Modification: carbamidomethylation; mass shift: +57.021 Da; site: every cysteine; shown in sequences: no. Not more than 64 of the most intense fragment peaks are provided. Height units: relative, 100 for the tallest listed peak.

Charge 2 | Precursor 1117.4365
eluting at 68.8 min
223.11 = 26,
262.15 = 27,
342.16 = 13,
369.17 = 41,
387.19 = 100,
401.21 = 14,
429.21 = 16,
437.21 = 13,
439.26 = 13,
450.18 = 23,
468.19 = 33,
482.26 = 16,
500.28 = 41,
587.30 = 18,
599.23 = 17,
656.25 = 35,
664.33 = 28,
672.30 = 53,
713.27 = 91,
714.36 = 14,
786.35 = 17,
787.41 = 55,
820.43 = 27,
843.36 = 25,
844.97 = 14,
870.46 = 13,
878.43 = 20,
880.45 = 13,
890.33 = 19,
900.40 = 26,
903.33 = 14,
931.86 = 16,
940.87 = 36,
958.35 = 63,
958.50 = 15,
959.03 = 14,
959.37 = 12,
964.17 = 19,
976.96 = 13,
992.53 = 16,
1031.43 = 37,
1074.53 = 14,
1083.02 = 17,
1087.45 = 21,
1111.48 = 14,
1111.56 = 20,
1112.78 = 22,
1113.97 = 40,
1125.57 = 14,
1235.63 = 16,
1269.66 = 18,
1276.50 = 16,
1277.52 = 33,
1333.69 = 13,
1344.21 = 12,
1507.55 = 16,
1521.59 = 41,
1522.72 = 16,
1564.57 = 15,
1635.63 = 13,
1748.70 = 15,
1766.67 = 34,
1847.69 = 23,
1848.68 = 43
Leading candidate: EVASPGMGGGGMGGMGGMGGMGGMGF
P(correct): 90%
Molecular formula: C88H140N26O30S6
Share of listed intensity explained: 44%
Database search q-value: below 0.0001
Neutral mass: 2232.858 Da
Fragment ions: 223.11 [y2], 369.17 [b4-H2O], 387.19 [b4], 468.19 [y5], 599.23 [y6], 656.25 [y7], 672.30 [b7], 713.27 [y8], 786.35 [b9], 843.36 [b10], 958.35 [y11], 1031.43 [b12], 1276.50 [b15], 1521.59 [b18], 1635.63 [b20], 1766.67 [b21], 1847.69 [y22], 1848.68 [y22 M+1]

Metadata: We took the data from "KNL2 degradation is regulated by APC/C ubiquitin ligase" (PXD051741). Source species: Arabidopsis thaliana. Sample conditions: extract: IgG bead affinity purification, in-gel tryptic digest. The sample was digested using trypsin. Measurements were performed with maXis as the instrument.